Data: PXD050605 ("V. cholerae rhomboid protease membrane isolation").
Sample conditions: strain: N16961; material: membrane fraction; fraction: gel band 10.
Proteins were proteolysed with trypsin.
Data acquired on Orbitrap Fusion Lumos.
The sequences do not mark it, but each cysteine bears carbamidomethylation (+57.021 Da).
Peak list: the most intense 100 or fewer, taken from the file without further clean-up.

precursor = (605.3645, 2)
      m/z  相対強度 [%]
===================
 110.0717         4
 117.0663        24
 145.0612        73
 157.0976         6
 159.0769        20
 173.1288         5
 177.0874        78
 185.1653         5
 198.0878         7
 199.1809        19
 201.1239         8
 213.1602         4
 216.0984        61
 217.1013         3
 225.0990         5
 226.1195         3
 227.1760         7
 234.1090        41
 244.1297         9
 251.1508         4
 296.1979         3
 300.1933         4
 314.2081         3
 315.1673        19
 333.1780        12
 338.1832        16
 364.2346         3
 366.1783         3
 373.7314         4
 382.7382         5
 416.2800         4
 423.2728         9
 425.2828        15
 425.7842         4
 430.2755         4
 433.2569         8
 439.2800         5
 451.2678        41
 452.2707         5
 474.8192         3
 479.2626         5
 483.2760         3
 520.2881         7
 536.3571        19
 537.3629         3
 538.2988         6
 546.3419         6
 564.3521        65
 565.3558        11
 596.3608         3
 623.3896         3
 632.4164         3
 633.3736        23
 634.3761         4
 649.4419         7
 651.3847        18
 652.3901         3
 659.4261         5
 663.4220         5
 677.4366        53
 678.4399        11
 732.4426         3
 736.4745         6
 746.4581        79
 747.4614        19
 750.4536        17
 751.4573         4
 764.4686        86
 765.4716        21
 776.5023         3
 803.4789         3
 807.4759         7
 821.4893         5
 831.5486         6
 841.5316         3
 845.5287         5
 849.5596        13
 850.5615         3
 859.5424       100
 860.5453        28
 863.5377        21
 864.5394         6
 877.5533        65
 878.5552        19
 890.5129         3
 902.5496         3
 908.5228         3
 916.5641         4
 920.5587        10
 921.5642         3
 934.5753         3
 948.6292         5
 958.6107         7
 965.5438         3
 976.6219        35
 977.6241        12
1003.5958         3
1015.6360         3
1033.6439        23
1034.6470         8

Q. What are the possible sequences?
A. IISHLLSLVGSA
Certainty: 99%

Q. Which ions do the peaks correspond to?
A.
ion	m/z
y2	177.0874
y3	234.1090
y4	333.1780
b2	227.1760
b3	314.2081
b4	451.2678
b5	564.3521
b6	677.4366
b7	764.4686
b7++	382.7382
b8	877.5533
b8++	439.2800
b9	976.6219
b10	1033.6439
y2-H2O	159.0769
y3-H2O	216.0984
y4-H2O	315.1673
y10-H2O	965.5438
y10-H2O++	483.2760
b3-H2O	296.1979
b4-H2O	433.2569
b5-H2O	546.3419
b6-H2O	659.4261
b7-H2O	746.4581
b7-H2O++	373.7314
b8-H2O	859.5424
b8-H2O++	430.2755
b9-H2O	958.6107
b10-H2O	1015.6360
a2	199.1809
a4	423.2728
a5	536.3571
a6	649.4419
a7	736.4745
a8	849.5596
a9	948.6292
parent-H2O++	596.3608
GS-CO internal	117.0663
GS internal	145.0612
VG internal	157.0976
IS-CO internal	173.1288
LV-CO internal	185.1653
IS internal	201.1239
LV internal	213.1602
SH internal	225.0990
VGS-H2O internal	226.1195
VGS internal	244.1297
HL internal	251.1508
SLV internal	300.1933
ISH internal	338.1832
HLL internal	364.2346
immonium H	110.0717
y3-H2O M+1	217.1013
b4 M+1	452.2707
a5 M+1	537.3629
b5 M+1	565.3558
b6 M+1	678.4399
b7-H2O M+1	747.4614
b7 M+1	765.4716
a8 M+1	850.5615
b8-H2O M+1	860.5453
b8 M+1	878.5552
b9 M+1	977.6241
b10 M+1	1034.6470

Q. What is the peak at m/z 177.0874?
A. mz=177.0874; ion=y2; description=the last 2 residues (SA), charge 1+